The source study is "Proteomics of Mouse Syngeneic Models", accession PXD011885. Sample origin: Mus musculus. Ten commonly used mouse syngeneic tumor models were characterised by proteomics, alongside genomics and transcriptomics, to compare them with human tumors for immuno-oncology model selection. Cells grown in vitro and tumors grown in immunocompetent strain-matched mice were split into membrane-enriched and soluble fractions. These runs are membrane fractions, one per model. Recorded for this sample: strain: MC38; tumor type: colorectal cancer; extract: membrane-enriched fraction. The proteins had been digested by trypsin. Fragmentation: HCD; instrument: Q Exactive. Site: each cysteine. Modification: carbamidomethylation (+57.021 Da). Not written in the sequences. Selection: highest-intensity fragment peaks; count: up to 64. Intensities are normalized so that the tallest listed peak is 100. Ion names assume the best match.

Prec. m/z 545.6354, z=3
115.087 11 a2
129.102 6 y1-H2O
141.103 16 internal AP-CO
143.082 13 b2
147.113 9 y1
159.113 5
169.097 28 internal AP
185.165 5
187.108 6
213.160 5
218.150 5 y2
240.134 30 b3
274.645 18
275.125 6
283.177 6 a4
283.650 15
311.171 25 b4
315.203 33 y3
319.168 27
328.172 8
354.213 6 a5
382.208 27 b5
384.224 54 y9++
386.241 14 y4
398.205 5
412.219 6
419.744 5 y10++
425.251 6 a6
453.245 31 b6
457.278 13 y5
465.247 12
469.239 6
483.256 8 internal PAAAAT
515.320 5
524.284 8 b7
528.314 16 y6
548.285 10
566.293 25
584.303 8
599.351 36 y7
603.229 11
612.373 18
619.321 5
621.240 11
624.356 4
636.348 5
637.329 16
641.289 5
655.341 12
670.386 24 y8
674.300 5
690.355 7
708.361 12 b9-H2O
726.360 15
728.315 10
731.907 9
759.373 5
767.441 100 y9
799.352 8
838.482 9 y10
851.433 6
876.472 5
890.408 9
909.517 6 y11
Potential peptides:
#1 AAPAAAATTAAPAAAAAPAK (very high)
Mods: none | Calculated monoisotopic mass: 1633.8788 Da | Intensity explained: 62% | Backbone bonds with an ion: 17 of 19 | Species: Mus musculus | Termini: one end was not made by the enzyme | Order not fixed by the main ion series: none